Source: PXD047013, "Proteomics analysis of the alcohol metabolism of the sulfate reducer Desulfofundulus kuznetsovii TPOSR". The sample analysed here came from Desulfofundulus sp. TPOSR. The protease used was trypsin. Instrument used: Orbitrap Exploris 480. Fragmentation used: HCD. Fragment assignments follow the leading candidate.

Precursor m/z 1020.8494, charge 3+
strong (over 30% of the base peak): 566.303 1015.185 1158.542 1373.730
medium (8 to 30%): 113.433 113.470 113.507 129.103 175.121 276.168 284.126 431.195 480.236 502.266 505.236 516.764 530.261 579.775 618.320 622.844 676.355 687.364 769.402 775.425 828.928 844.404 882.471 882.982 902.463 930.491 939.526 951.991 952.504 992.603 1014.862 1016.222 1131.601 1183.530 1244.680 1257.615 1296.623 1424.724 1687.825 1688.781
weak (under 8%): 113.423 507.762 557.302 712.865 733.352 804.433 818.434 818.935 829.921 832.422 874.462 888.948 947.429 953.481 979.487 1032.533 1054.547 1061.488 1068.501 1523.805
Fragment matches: y1 +R at 175.12; y2 +T at 276.17; y5 +GGD at 505.24; y6 +L at 618.32; y7 +D at 733.35; y8 +V at 832.42; y10 +ND at 1061.49; y11 +P at 1158.54; y11(2+) at 579.78; y12 +V at 1257.62; y16 at 1687.83; y16(2+) at 844.40; b4 at 480.24; b6 +PV at 676.36; b7 +V at 775.43; b9 +EQ at 1032.53; b9(2+) at 516.76; b10 +V at 1131.60; b10(2+) at 566.30; b11 +L at 1244.68; b11(2+) at 622.84; b12 +E at 1373.73; b12(2+) at 687.36; b15(2+) +PGE at 828.93; b16(2+) +F at 902.46; b17(2+) +V at 951.99; y4-NH3 at 431.20; b9-H2O(2+) at 507.76; b10-H2O(2+) at 557.30; parent-NH3(3+) at 1015.19; int(EPG) at 284.13; int(PGEFV) at 530.26
Rank 1: EGRHPVVEQVLEPGEFVPNDVDLGGDTR [0.90]
Formula: C132H206N38O46 | Monoisotopic mass: 3059.4948 Da | Explained intensity: 65% | Bonds covered: 17 of 27 | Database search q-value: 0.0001 | From protein: DNA mismatch repair protein MutS (mutS, A0A1M6BMV7) | Location: 583-610 | Precursor neutral mass: 3059.526 Da | Residues whose order the peaks leave open: E1-H4, P5-V6, E8-Q9, P13-E15, N19-D20, G24-D26